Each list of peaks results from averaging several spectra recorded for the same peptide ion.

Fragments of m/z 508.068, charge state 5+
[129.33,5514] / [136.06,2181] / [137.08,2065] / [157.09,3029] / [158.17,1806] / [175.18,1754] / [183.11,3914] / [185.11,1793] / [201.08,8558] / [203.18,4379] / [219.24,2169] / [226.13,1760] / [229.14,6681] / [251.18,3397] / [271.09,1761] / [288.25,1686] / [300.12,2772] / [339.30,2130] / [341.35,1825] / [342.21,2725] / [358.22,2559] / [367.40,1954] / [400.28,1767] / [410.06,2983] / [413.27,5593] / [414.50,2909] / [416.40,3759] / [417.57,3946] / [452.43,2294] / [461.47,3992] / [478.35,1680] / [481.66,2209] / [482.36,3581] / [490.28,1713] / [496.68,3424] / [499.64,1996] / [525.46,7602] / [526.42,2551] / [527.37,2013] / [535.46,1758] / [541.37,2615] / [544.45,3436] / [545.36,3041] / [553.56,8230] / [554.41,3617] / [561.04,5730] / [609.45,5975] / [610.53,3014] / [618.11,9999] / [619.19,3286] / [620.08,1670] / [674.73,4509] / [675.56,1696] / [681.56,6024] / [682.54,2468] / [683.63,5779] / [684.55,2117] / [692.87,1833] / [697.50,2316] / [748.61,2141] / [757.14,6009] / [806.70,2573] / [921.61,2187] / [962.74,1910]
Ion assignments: 229.14 is b2; 341.35 is y5(2+); 342.21 is b3; 410.06 is y6(2+); 413.27 is b4; 416.40 is y3; 525.46 is y9(2+); 544.45 is y4; 561.04 is y10(2+); 618.11 is y11(2+); 681.56 is y5; 682.54 is y5 M+1; 683.63 is y12(2+); 697.50 is b7; 757.14 is y13(2+); 806.70 is y14(2+); 962.74 is y8
Likeliest peptide: IDLALNGVEVFMNASGSHHQLRK (confidence 99%)
Modified residues: none | Matched intensity: 36%

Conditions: The sample under study is from Zea mays. Ion dissociation was performed by HCD. Low-resolution MS/MS; allow 0.5 m/z on fragment masses.